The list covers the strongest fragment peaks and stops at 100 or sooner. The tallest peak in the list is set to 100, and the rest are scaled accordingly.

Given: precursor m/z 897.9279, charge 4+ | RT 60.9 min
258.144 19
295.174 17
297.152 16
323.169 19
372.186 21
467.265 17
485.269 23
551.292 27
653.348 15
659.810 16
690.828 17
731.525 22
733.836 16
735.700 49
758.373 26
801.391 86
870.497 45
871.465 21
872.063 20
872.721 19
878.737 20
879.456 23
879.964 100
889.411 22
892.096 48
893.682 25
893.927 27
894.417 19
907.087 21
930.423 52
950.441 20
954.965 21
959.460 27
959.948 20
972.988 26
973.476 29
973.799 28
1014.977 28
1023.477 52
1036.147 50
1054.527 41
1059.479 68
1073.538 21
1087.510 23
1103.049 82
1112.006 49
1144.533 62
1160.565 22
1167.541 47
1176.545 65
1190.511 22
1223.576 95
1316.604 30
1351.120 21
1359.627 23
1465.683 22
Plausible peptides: {"EKNLWSLSGQGTNQQEK(gg)LDKMEESYTFQR": "75%", "EKNLWSLSGQGTNQQEKLDK(gg)MEESYTFQR": "25%"}
Protein match: Protein mono-ADP-ribosyltransferase PARP9 (Parp9, Q8CAS9) | Taxon: Mus musculus
Fragment ions, taking the likeliest candidate: {"b2": 258.144, "b3": 372.186, "b4-H2O": 467.265, "b4": 485.269, "y4": 551.292, "b5-H2O": 653.348, "y10++": 659.810, "b6": 758.373, "y6": 801.391, "b7": 871.465, "p-NH3++++": 893.682, "p-NH3++++ isotope": 893.927, "y7": 930.423, "y14-H2O++": 950.441, "y14++": 959.460, "y24+++": 973.476, "y15-NH3++": 1014.977, "y15++": 1023.477, "y8": 1059.479, "y16++": 1087.510, "y17++": 1144.533, "y9": 1190.511, "y19++": 1223.576, "y22-NH3++": 1351.120, "y22++": 1359.627}

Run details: Sample species: Mus musculus. Experimental condition: material: macrophages; treatment: lipopolysaccharide; extract: K-ε-GG ubiquitin remnant peptide enrichment. For digestion, trypsin was used. These are HCD spectra acquired on Q Exactive.